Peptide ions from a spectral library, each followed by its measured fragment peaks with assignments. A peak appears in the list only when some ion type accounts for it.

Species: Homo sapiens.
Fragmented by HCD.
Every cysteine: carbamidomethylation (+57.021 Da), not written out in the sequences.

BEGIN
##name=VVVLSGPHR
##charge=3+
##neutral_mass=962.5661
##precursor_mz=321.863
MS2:
> 110.072 2 imm. H
> 171.149 61 a2
> 175.119 11 y1
> 185.165 37 internal VL-CO
> 199.144 22 b2
> 201.123 3 internal LS
> 205.119 3 y3++
> 213.160 11 internal VL
> 233.629 4 y4++
> 268.140 4 y5-H2O++
> 277.146 12 y5++
> 312.178 3 y2
> 324.682 3 y6-H2O++
> 333.688 11 y6++
> 374.216 3 y7-H2O++
> 383.223 4 y7++
> 409.230 7 y3
> 466.252 17 y4
> 535.275 3 y5-H2O
> 536.261 4 y5-NH3
> 553.284 100 y5
> 648.355 2 y6-H2O
> 649.346 2 y6-NH3
> 666.368 44 y6
> 765.433 2 y7
END
Match probability: 0.99

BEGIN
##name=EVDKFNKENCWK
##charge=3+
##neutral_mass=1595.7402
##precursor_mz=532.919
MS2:
> 120.081 13 imm. F
> 129.102 100 y1-H2O
> 130.086 26 y1-NH3
> 133.043 19 imm. C(cam)
> 147.113 29 y1
> 159.092 29 imm. W
> 201.124 64 a2
> 211.108 11 b2-H2O
> 333.193 20 y2
> 493.222 16 y3
> 526.917 18 p-H2O+++
> 563.262 13 y8++
> 607.265 25 y4
> 627.308 16 y9++
> 684.820 26 y10++
> 736.310 32 y5
> 978.449 12 y7
> 1125.517 13 y8
END
Match probability: 0.99

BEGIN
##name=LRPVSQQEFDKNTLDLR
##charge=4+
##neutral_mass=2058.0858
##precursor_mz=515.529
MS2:
> 120.081 8 imm. F
> 175.119 11 y1
> 216.098 6 internal SQ
> 244.128 5 internal DK
> 253.166 26 b2-NH3
> 270.192 20 b2
> 277.177 6 b5++
> 288.203 100 y2
> 332.200 10 b6-H2O++
> 341.205 5 b6++
> 403.229 28 y3
> 430.253 7 y7++
> 438.318 14 a4
> 466.313 38 b4
> 487.767 5 y8++
> 535.335 19 b5-H2O
> 553.348 20 b5
> 561.301 13 y9++
> 616.816 8 y10-H2O++
> 625.821 9 y10++
> 653.408 6 a6
> 680.845 8 y11-H2O++
> 681.404 14 b6
> 689.849 5 y11++
> 713.386 5 y6-H2O
> 731.404 21 y6
> 809.462 6 b7
> 859.500 7 y7
> 974.526 6 y8
END
Match probability: 0.99